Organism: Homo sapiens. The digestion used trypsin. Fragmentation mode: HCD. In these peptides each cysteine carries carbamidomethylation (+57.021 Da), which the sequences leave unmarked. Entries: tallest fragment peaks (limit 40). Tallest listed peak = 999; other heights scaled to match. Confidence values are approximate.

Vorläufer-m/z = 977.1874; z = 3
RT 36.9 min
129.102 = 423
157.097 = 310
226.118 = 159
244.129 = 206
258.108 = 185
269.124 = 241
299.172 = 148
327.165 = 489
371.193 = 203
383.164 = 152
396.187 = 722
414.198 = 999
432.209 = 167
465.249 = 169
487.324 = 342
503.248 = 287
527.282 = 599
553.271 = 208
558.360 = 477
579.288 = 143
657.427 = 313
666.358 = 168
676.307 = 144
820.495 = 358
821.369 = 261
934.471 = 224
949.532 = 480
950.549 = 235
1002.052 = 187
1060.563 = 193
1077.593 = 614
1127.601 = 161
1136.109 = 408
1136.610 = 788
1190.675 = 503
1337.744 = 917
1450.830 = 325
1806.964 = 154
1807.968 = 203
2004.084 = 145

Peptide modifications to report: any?
Yes, specifically carbamylation on the N-terminus.

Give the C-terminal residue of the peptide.
That is lysine (K).

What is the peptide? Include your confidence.
[Carbamyl]-ISTSLNPGNPVNNQIFLQEYVANLLK
Probability correct: 0.99

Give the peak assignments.
129.102 [a1] | 157.097 [b1] | 226.118 [b2-H2O] | 244.129 [b2] | 258.108 [internal QE] | 269.124 [internal NPG] | 299.172 [internal ANL] | 327.165 [b3-H2O] | 371.193 [internal LQE] | 383.164 [internal NPGN] | 414.198 [b4-H2O] | 432.209 [b4] | 465.249 [internal PGNPV] | 487.324 [y4] | 527.282 [b5-H2O] | 553.271 [internal PVNNQ] | 558.360 [y5] | 579.288 [internal PGNPVN] | 657.427 [y6] | 666.358 [internal PVNNQI] | 820.495 [y7] | 949.532 [y8] | 1002.052 [y17(2+)] | 1060.563 [y9-NH3] | 1077.593 [y9] | 1127.601 [y20-NH3(2+)] | 1136.109 [y20(2+)] | 1136.610 [y20(2+) M+1] | 1190.675 [y10] | 1337.744 [y11] | 1450.830 [y12] | 1806.964 [y15] | 1807.968 [y15 M+1]

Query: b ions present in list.
b1, b2 and b4.

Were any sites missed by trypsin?
The peptide contains none.

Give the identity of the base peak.
The ion at m/z 414.198 is b4-H2O, corresponding to the first 4 residues (ISTS), charge 1+ after loss of water.

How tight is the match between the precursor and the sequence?
The mass error is +2.0 ppm, as the calculated m/z is 977.1855.